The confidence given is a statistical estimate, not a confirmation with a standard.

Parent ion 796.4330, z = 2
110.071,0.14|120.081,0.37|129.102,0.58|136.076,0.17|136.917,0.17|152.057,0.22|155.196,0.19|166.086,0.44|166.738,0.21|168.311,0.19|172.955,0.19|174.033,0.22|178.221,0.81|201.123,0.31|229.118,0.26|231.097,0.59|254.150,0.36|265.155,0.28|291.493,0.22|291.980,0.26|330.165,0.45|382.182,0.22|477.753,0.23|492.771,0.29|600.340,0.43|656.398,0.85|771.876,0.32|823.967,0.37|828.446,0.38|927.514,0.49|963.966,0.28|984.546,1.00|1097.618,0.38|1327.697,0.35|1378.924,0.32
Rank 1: DLKSVLGDVGITEVF
How sure: 99%
Chemical formula: C72H118N16O24
Theoretical neutral mass: 1590.8505 Da
Precursor error: +0.6 ppm
Intensity explained: 41%
From protein: Alpha-1-antiproteinase (SERPINA1, P34955)
Location: 320-334
Taxon: Bos taurus
Stretches of unproven order: D1-L2, K3-L6, G7-D8, T12-E13
Fragment annotation: immonium F (120.08) | y1 (166.09) | a2 (201.12) | b2 (229.12) | internal TE (231.10) | y2 (265.16) | internal TEV (330.17) | b10 2+ (492.77) | b6 (656.40) | b8 (828.45) | b9 (927.51) | b11 (1097.62)

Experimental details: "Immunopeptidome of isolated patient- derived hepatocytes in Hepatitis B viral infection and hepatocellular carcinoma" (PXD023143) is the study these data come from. Species: Homo sapiens. The sample: extract: HLA-I bound peptides (immunoprecipitation). The spectra come from peptides that were not subjected to protease digestion. Instrument and fragmentation method: Orbitrap Fusion Lumos, HCD.